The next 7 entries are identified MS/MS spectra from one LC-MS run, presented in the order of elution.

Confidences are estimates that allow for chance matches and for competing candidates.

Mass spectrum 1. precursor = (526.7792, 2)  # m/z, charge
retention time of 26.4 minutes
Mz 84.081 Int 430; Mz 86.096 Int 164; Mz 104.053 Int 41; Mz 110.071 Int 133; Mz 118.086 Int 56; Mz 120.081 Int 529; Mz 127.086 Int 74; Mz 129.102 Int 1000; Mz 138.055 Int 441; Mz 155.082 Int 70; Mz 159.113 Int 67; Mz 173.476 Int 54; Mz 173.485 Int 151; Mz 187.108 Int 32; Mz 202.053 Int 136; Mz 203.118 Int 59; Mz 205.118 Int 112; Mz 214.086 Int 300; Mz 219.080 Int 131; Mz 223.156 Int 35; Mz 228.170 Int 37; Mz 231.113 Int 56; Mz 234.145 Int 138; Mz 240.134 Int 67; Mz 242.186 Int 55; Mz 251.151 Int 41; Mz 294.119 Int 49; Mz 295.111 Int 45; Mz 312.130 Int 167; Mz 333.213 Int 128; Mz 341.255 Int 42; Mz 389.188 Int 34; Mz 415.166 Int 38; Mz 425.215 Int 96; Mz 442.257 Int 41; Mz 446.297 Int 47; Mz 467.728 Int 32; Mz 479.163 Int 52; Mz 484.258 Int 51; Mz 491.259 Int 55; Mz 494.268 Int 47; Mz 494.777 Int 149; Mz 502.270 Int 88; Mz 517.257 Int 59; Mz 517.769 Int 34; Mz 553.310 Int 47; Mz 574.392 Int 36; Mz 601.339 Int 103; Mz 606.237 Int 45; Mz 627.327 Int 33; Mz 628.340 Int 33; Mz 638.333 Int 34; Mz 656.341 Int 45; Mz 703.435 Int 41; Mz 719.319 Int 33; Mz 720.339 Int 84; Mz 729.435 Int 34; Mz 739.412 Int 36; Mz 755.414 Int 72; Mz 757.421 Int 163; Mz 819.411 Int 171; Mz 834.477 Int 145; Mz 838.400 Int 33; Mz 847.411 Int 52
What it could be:
1) AM[Oxidation]MEKLVKS 0.99
PTMs: oxidation on M2; Calculated mass: 1051.5406 Da; Share of listed intensity explained: 30%; Residues whose order the peaks leave open: K8-S9
Assignments: 84.08: immonium K-NH3, 86.10: immonium L/I, 104.05: immonium M, 155.08: b(2)-CH4SO, 219.08: b(2), 234.15: y(2), 333.21: y(3), 415.17: b(4)-CH4SO, 446.30: y(4), 479.16: b(4), 491.26: y(8)++, 494.78: precursor-CH4SO++, 517.77: precursor-H2O++, 574.39: y(5), 656.34: b(6)-CH4SO, 703.44: y(6), 720.34: b(6), 755.41: b(7)-CH4SO, 819.41: b(7), 834.48: y(7)
Apparently also in the isolation window: FM[Oxidation]SSHIKSV, charge 2, m/z 526.27; its peaks: 118.09: y(1), 205.12: y(2), 295.11: b(2), 606.24: b(5), 719.32: b(6), 757.42: y(7), 847.41: b(7)

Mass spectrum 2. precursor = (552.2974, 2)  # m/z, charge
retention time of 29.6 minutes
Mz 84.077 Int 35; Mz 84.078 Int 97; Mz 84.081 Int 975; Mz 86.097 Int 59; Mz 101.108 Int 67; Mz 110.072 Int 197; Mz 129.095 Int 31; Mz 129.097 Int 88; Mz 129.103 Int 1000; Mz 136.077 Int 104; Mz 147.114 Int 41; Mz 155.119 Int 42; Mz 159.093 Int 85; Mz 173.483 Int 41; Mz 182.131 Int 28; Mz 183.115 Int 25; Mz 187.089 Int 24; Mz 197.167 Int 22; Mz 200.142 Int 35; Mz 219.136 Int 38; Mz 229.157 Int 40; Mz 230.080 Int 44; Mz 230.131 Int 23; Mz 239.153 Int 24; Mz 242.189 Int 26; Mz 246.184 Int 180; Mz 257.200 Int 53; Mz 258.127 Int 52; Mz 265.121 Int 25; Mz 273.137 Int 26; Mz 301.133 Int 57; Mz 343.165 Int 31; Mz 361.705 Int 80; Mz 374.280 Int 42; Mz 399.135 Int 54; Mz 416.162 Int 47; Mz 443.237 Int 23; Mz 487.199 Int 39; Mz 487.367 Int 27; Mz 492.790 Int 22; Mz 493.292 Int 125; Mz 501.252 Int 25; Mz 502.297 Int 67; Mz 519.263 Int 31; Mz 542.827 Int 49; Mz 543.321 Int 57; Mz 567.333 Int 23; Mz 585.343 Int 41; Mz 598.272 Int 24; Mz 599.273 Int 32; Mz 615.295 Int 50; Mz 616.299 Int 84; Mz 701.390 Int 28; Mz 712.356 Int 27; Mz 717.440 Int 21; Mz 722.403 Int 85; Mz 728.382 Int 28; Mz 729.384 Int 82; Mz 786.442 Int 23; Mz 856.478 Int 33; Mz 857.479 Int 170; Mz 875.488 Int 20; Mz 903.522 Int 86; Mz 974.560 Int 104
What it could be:
1) KQNTIHYTV 0.90
PTMs: none; Calculated mass: 1102.5771 Da; Share of listed intensity explained: 34%; Residues whose order the peaks leave open: K1-I5, T8-V9
Assignments: 84.08: immonium K-NH3, 86.10: immonium L/I, 101.11: a(1), 110.07: immonium H, 136.08: immonium Y, 219.14: y(2), 239.15: b(2)-H2O, 361.71: b(6)++, 443.24: b(7)++, 501.25: y(4)-H2O, 519.26: y(4), 567.33: b(5)-H2O, 585.34: b(5), 722.40: b(6)
Apparently also in the isolation window: KAWNDIKKV, charge 2, m/z 551.33; its peaks: 200.14: b(2), 246.18: y(2), 374.28: y(3), 487.37: y(4), 615.30: b(5), 728.38: b(6), 856.48: b(7)

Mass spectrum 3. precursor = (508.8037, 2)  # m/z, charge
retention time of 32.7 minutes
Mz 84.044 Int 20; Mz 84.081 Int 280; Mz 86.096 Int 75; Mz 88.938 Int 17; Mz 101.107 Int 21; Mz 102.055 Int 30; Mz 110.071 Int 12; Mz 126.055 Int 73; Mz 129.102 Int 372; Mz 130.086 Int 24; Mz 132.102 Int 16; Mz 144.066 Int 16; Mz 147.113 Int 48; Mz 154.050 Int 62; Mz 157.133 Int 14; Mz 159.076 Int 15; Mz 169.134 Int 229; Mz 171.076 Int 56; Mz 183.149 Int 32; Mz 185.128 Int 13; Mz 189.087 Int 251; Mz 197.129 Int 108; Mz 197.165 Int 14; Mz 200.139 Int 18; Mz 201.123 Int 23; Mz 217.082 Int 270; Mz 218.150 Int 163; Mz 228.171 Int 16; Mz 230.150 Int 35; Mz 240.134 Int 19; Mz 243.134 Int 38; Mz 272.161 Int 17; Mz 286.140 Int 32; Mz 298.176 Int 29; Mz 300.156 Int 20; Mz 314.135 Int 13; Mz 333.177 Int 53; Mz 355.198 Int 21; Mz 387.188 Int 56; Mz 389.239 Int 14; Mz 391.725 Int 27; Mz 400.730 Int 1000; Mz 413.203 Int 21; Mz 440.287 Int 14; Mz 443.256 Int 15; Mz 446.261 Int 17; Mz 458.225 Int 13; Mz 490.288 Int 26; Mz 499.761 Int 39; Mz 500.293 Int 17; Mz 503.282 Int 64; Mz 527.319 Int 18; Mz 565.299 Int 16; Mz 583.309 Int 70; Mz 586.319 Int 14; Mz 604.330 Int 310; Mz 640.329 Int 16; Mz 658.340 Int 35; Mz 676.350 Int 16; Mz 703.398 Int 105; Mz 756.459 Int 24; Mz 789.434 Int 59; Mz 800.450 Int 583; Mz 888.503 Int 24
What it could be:
1) KVLADTKEL 0.90
PTMs: none; Calculated mass: 1015.5914 Da; Share of listed intensity explained: 14%; Residues whose order the peaks leave open: A4-D5
Assignments: 84.04: immonium E-H2O, 84.08: immonium K-NH3, 86.10: immonium L/I, 101.11: a(1), 102.06: immonium E, 132.10: y(1), 228.17: b(2), 243.13: y(2)-H2O, 389.24: y(3), 443.26: b(8)++, 490.29: y(4), 500.29: precursor-NH3++, 527.32: b(5), 658.34: y(6)-H2O, 676.35: y(6), 756.46: b(7), 789.43: y(7), 888.50: y(8)

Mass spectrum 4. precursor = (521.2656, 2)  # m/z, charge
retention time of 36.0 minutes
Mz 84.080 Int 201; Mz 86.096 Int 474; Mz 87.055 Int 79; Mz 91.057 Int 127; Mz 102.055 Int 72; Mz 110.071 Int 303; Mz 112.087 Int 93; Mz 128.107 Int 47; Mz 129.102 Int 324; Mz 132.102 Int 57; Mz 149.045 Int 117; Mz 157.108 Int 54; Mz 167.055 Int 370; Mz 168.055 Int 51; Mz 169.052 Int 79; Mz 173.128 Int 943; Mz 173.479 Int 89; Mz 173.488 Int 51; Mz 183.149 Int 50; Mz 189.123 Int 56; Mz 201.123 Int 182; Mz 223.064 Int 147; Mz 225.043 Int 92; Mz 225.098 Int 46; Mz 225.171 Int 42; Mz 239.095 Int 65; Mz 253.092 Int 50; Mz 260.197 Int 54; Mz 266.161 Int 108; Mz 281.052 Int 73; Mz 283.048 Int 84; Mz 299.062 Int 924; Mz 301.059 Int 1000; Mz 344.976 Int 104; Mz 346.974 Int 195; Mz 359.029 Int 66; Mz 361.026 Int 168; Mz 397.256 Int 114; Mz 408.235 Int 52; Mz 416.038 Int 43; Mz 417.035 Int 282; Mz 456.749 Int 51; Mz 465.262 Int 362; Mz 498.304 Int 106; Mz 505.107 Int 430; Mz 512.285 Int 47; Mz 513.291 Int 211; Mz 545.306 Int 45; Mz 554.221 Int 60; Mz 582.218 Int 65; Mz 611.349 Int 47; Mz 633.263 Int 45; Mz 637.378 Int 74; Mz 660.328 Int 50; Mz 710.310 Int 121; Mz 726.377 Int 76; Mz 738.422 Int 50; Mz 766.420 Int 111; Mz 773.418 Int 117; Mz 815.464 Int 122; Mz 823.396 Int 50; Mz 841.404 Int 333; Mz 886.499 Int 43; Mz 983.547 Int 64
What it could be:
1) SLDDVDHKI 0.99
PTMs: none; Calculated mass: 1040.5138 Da; Share of listed intensity explained: 28%; Residues whose order the peaks leave open: S1-L2
Assignments: 84.08: immonium K-NH3, 86.10: immonium L/I, 110.07: immonium H, 132.10: y(1), 173.13: a(2), 201.12: b(2), 260.20: y(2), 397.26: y(3), 512.29: y(4), 611.35: y(5), 726.38: y(6), 823.40: y(7)-H2O, 841.40: y(7)

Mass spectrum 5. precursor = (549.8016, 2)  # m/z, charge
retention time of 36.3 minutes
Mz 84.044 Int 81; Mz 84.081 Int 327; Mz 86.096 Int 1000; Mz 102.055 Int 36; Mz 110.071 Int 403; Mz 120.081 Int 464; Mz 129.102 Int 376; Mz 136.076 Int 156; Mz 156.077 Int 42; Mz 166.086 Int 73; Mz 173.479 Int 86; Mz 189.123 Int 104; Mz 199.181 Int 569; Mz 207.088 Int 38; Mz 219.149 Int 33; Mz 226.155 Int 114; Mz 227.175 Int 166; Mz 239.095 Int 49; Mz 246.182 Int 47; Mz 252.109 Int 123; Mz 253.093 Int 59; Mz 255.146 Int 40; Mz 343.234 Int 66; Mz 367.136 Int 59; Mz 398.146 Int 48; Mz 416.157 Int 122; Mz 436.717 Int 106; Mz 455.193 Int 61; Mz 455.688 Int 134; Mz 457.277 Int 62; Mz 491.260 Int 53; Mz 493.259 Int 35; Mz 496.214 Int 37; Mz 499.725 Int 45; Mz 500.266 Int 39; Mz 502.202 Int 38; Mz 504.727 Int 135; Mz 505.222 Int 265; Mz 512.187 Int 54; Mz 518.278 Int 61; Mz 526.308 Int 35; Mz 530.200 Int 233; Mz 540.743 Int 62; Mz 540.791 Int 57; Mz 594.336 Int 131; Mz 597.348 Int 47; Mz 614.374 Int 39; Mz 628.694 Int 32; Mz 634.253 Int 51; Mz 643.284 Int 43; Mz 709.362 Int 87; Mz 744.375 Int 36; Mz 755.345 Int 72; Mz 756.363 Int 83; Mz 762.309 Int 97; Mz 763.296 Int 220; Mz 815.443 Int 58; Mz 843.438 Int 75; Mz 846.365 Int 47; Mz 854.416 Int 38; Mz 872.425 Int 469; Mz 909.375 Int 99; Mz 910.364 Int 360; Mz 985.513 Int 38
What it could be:
1) LIYDHNPKV 0.99
PTMs: none; Calculated mass: 1097.5869 Da; Share of listed intensity explained: 55%; Residues whose order the peaks leave open: none
Assignments: 84.08: immonium K-NH3, 86.10: immonium L/I, 110.07: immonium H, 136.08: immonium Y, 199.18: a(2), 226.16: PK internal, 227.18: b(2), 246.18: y(2), 252.11: HN internal, 253.09: DH internal, 343.23: y(3), 367.14: DHN internal, 416.16: YDH internal, 436.72: y(7)++, 457.28: y(4), 491.26: b(8)++, 493.26: y(8)++, 530.20: YDHN internal, 540.79: precursor-H2O++, 594.34: y(5), 709.36: y(6), 756.36: b(6), 854.42: y(7)-H2O, 872.43: y(7), 985.51: y(8)

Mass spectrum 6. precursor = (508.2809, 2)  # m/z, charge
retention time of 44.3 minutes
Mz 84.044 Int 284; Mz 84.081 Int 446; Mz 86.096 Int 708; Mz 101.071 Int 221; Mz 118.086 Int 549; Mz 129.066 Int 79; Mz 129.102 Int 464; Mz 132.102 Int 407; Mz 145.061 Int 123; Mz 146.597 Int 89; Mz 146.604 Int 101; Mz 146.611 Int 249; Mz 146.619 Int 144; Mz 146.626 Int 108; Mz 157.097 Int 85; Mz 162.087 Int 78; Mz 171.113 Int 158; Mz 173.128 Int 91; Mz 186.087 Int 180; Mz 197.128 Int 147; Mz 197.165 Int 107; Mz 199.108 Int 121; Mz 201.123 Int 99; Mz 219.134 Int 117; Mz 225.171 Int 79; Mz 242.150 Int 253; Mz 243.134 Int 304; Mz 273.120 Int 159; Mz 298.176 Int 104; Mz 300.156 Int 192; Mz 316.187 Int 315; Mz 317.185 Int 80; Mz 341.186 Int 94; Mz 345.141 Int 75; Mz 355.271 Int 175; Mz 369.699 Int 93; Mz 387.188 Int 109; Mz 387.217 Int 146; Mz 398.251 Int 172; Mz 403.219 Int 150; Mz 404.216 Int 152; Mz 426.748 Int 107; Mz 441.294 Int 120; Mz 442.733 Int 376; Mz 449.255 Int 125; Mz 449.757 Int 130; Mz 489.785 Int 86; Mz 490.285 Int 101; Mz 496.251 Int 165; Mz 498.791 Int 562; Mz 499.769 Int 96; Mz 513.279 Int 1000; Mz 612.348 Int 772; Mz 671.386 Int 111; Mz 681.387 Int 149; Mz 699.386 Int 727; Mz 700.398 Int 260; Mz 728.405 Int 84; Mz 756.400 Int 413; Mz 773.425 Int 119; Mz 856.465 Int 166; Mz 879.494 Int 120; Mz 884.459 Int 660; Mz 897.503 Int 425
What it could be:
1) RLQDVSGQL 0.99
PTMs: none; Calculated mass: 1014.5458 Da; Share of listed intensity explained: 55%; Residues whose order the peaks leave open: R1-Q3
Assignments: 84.04: immonium Q-NH3, 86.10: immonium L/I, 101.07: immonium Q, 132.10: y(1), 145.06: SG internal, 186.09: GQ internal, 242.15: y(2)-H2O, 243.13: y(2)-NH3, 273.12: SGQ internal, 300.16: y(3)-NH3, 317.19: y(3), 341.19: b(6)-H2O++, 369.70: b(7)-H2O++, 387.19: y(4)-NH3, 398.25: b(3), 404.22: y(4), 442.73: b(8)++, 496.25: b(4)-NH3, 499.77: precursor-NH3++, 513.28: b(4), 612.35: b(5), 671.39: a(6), 699.39: b(6), 728.41: a(7), 756.40: b(7), 856.47: a(8), 884.46: b(8)
Apparently also in the isolation window: KLIQESPTV, charge 2, m/z 507.80; its peaks: 118.09: y(1), 219.13: y(2), 316.19: y(3), 355.27: b(3), 403.22: y(4), 897.50: b(8)

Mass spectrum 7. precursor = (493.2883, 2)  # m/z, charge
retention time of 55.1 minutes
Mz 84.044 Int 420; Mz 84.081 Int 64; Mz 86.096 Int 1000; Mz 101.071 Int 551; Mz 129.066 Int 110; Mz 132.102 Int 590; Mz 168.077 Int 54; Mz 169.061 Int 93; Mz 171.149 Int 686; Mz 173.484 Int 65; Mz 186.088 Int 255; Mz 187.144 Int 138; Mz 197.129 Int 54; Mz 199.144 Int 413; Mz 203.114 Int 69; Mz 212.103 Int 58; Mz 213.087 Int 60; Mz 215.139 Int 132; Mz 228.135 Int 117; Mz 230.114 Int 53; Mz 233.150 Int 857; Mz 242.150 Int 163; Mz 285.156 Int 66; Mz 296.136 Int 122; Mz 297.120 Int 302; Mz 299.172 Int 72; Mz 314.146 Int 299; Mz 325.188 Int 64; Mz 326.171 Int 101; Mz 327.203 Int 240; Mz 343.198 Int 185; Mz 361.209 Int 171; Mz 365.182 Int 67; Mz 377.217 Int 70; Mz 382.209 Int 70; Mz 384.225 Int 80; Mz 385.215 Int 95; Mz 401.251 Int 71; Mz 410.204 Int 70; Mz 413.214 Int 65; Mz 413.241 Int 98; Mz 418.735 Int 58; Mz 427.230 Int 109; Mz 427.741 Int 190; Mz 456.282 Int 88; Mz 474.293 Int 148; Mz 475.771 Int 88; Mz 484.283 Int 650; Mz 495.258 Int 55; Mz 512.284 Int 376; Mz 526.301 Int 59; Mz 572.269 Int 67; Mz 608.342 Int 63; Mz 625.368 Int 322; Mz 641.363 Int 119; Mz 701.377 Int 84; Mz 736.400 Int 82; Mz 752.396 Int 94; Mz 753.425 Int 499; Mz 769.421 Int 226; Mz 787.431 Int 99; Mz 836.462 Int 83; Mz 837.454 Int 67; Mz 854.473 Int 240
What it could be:
1) VVQGQIQTL 0.99
PTMs: none; Calculated mass: 984.5604 Da; Share of listed intensity explained: 80%; Residues whose order the peaks leave open: none
Assignments: 84.04: immonium Q-NH3, 86.10: immonium L/I, 101.07: immonium Q, 132.10: y(1), 171.15: a(2), 186.09: QG internal, 199.14: b(2), 212.10: QT-H2O internal, 215.14: y(2)-H2O, 228.14: VQ internal, 230.11: QT internal, 233.15: y(2), 242.15: QI internal, 285.16: VQG internal, 299.17: GQI internal, 314.15: QGQ internal, 327.20: b(3), 343.20: y(3)-H2O, 361.21: y(3), 384.23: b(4), 413.21: VQGQ internal, 427.23: QGQI internal, 456.28: y(4)-H2O, 474.29: y(4), 484.28: precursor-H2O++, 495.26: b(5)-NH3, 512.28: b(5), 608.34: b(6)-NH3, 625.37: b(6), 641.36: y(6)-H2O, 736.40: b(7)-NH3, 753.43: b(7), 769.42: y(7)-H2O, 787.43: y(7), 836.46: b(8)-H2O, 837.45: b(8)-NH3, 854.47: b(8)

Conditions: In terms of species, the sample is from Homo sapiens. Sample details: run type: fraction series; strain: SK-N-MC expressing HLA-A*02:01; material: cells; health: Ewing sarcoma; treatment: interferon gamma; dose: 100 IU/mL; time: 24 h; extract: HLA class I peptides (bb7.2 immunoprecipitation); fraction: 4. Protease digestion: not performed. Instrument: Orbitrap Fusion, HCD.